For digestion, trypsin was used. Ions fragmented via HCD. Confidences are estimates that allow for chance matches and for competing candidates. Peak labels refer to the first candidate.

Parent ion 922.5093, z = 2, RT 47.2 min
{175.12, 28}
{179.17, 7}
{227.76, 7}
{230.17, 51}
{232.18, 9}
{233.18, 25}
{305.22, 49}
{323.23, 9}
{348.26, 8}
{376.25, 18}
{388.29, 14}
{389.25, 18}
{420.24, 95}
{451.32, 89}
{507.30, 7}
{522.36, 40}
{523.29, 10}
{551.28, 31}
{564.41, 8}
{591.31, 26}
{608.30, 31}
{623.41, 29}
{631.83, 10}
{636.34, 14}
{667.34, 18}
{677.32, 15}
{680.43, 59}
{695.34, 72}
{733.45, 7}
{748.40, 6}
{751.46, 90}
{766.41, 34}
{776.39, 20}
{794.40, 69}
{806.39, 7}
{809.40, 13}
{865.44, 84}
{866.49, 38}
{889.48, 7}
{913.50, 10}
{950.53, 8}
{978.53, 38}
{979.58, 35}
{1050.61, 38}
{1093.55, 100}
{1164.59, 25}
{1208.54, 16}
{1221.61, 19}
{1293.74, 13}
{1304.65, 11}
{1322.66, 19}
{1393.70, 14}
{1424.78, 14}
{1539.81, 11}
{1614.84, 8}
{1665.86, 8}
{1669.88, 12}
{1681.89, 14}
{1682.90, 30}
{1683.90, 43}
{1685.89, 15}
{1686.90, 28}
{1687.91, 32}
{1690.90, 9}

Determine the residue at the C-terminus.
Lysine, written K.

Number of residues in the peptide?
Residues: 13.

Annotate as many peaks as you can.
451.32 y1 | 522.36 y2 | 623.41 y3 | 680.43 y4 | 751.46 y5 | 866.49 y6 | 979.58 y7 | 1050.61 y8 | 1293.74 y11 | 1424.78 y12 | 420.24 b1 | 551.28 b2 | 608.30 b3 | 695.34 b4 | 794.40 b5 | 865.44 b6 | 978.53 b7 | 1093.55 b8 | 1164.59 b9 | 1221.61 b10 | 1322.66 b11 | 1393.70 b12 | 733.45 y5-H2O | 677.32 b4-H2O | 776.39 b5-H2O | 1304.65 b11-H2O | 523.29 a2 | 667.34 a4 | 766.41 a5 | 950.53 a7 | 913.50 prec-H2O²⁺ | 305.22 tag ion

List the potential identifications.
(+304.21)-DMGSVALDAGTAK(+304.21)
Conf.: almost certain

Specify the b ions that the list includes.
b1, b2, b3, b4, b5, b6, b7, b8, b9, b10, b11 and b12.

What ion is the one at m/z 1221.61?
Identity of m/z 1221.61: b10 - the first 10 residues (DMGSVALDAG), charge 1+.